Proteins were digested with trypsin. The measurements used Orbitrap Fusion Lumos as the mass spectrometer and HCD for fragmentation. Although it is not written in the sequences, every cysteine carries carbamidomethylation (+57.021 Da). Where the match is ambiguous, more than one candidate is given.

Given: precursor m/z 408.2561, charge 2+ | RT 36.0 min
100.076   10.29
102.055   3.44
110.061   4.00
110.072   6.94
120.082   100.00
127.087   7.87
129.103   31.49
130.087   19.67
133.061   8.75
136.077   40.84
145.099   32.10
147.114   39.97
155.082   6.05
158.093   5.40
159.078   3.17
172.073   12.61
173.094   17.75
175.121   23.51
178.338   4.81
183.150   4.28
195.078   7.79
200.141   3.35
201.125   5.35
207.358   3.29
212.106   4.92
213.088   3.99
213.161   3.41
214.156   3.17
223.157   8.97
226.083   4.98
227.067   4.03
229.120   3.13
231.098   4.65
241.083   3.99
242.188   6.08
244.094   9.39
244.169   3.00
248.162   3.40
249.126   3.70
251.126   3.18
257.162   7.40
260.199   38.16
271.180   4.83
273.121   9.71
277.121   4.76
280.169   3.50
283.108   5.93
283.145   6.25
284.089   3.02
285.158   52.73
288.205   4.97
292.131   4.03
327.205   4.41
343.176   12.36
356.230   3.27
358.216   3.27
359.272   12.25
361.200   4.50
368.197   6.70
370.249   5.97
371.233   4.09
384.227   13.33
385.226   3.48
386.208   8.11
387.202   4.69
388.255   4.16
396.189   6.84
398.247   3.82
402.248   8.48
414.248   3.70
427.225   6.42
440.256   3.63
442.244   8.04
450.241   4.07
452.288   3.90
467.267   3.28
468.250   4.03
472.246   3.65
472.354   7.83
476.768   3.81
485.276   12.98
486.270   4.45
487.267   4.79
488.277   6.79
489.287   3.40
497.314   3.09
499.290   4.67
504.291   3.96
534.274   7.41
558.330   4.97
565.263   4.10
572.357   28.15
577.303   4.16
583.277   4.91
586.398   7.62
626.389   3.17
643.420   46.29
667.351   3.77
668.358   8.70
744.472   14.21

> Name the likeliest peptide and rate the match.
ATGNLVLK - confident

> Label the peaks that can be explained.
129.10 y_1-H2O, 130.09 y_1-NH3, 145.10 a_2, 147.11 y_1, 155.08 b_2-H2O, 173.09 b_2, 212.11 b_3-H2O, 242.19 y_2-H2O, 260.20 y_2, 273.12 internal TGN, 285.16 internal GNL, 327.21 internal NLV, 359.27 y_3, 384.23 internal GNLV, 386.21 internal TGNL, 472.35 y_4, 586.40 y_5, 626.39 y_6-NH3, 643.42 y_6, 744.47 y_7

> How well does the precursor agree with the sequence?
Calculation gives m/z 408.2529, hence an error of +7.8 ppm.

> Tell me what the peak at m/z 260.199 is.
The m/z 260.199 peak is y_2, meaning the last 2 residues (LK), charge 1+.